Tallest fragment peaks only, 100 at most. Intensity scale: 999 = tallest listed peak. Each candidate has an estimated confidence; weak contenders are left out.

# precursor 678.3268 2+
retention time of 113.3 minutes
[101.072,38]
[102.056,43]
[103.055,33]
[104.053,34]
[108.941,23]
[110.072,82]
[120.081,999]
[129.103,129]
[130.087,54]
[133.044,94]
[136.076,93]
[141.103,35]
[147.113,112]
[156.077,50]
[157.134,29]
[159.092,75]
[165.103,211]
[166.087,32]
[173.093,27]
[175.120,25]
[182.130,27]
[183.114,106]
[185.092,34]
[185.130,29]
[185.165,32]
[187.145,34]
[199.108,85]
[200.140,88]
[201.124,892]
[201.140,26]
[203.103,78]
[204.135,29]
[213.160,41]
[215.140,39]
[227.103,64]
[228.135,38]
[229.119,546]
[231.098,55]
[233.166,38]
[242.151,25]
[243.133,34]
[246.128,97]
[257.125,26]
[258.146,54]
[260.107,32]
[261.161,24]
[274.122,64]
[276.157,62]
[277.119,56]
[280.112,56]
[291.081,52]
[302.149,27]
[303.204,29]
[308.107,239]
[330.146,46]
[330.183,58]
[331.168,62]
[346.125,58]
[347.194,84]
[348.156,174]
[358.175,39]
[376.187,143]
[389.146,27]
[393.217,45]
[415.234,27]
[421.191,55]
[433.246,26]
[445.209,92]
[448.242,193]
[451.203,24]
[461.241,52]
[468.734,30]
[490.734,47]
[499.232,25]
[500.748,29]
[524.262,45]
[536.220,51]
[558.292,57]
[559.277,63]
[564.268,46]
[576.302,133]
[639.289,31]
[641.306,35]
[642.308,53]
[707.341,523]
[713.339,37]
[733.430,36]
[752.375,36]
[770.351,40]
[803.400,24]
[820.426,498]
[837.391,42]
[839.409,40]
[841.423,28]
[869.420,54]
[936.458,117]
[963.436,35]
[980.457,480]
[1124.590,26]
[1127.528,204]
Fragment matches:
m/z 147.11: y1 +K
m/z 276.16: y2 +E
m/z 347.19: y3 +A
m/z 448.24: y4 +T
m/z 576.30: y5 +Q
m/z 707.34: y6 +M
m/z 820.43: y7 +I
m/z 980.46: y8 +C[+57.0215]
m/z 490.73: y8^2+
m/z 1127.53: y9 +F
m/z 564.27: y9^2+
m/z 229.12: b2 +DL
m/z 376.19: b3 +F
m/z 536.22: b4 +C[+57.0215]
m/z 129.10: y1-H2O
m/z 130.09: y1-NH3
m/z 258.15: y2-H2O
m/z 558.29: y5-H2O
m/z 559.28: y5-NH3
m/z 803.40: y7-NH3
m/z 963.44: y8-NH3
m/z 358.18: b3-H2O
m/z 201.12: a2
m/z 173.09: int. TA
m/z 233.17: int. LF-CO
m/z 246.13: int. C[+57.0215]I-CO
m/z 260.11: int. MQ
m/z 261.16: int. LF
m/z 274.12: int. C[+57.0215]I
m/z 280.11: int. FC[+57.0215]-CO
m/z 308.11: int. FC[+57.0215]
m/z 421.19: int. LFC[+57.0215]
m/z 101.07: immonium Q
m/z 102.06: immonium E
m/z 104.05: immonium M
m/z 120.08: immonium F
m/z 133.04: immonium C(cam)
Proposed peptide: DLFC[+57.0215]IMQTAEK 99%
Modifications: carbamidomethylation on C4
Formula: C58H94N14O19S2
Theoretical neutral mass: 1354.6261 Da
Mass error: +9.5 ppm
Intensity explained: 67%
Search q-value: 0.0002
Protein: Uncharacterized protein (NEMVEDRAFT_v1g243450, A7S7W7)
Protein positions: 196-206
Taxon: Nematostella vectensis
Neutral mass: 1354.639 Da
Residues the ladder does not order: D1-L2

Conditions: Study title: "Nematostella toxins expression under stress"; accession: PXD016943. Derived from Nematostella vectensis. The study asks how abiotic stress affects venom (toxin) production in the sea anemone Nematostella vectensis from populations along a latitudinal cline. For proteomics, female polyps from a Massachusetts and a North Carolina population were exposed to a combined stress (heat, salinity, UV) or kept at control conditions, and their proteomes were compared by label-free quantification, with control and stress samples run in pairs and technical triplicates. Three female polyps per tube frozen in liquid nitrogen, lysed in 8 M urea/400 mM ammonium bicarbonate, centrifuged, BCA assay; 10 µg protein analysed by LC-MS/MS on Q Exactive Plus, label-free quantification, technical triplicates. Experimental condition: material: whole polyps (3 females pooled); strain: North Carolina population; treatment: control (20 °C, normal conditions). Proteolysis: trypsin. Acquired with HCD fragmentation.